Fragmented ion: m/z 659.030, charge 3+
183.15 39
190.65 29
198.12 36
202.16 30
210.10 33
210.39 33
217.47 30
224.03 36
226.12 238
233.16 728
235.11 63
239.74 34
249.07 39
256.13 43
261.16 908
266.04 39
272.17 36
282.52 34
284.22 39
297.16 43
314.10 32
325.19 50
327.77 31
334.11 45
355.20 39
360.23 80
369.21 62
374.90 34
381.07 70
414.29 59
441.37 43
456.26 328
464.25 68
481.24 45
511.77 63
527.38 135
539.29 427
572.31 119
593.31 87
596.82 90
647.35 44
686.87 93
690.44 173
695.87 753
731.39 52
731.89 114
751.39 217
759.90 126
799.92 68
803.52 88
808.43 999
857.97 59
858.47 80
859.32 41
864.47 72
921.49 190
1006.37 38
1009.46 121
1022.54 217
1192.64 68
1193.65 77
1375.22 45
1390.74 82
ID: FLVPGAPTGLTGLGTHPSPR (99%)
Modifications: none
Molecular formula: C90H143N25O25
Theoretical neutral mass: 1974.0687 Da
Cleavages seen: 14 of 19
Organism: Chaetomium thermophilum
Precursor neutral mass: 1974.068 Da
Residues whose order the peaks leave open: F1-L2, G9-L10, G14-T15, P17-S18, P19-R20
Matched peaks: internal PGA (226.12), a2 (233.16), internal PTG (256.13), b2 (261.16), y2 (272.17), y5(2+) (297.16), internal VPGA (325.19), b3 (360.23), internal PTGL (369.21), y4 (456.26), internal PGAPTG (481.24), y10(2+) (511.77), y17(3+) (539.29), y18(3+) (572.31), y5 (593.31), y12(2+) (596.82), y13(2+) (647.35), y14-H2O(2+) (686.87), y14(2+) (695.87), y15(2+) (731.39), y7 (751.39), y16(2+) (759.90), y17-NH3(2+) (799.92), y17(2+) (808.43), y18(2+) (857.97), y18(2+) isotope (858.47), y8 (864.47), y9 (921.49), y10 (1022.54), y12 (1192.64), y12 isotope (1193.65), y14 (1390.74)

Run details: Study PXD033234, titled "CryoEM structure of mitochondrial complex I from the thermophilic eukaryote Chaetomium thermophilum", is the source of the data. The sample originates from Thermochaetoides thermophila. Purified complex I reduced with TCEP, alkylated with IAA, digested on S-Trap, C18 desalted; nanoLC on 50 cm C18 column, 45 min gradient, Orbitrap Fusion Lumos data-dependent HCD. Sample details: material: purified mitochondrial complex I. The digestion used trypsin. Data were collected with HCD fragmentation on Orbitrap Fusion Lumos.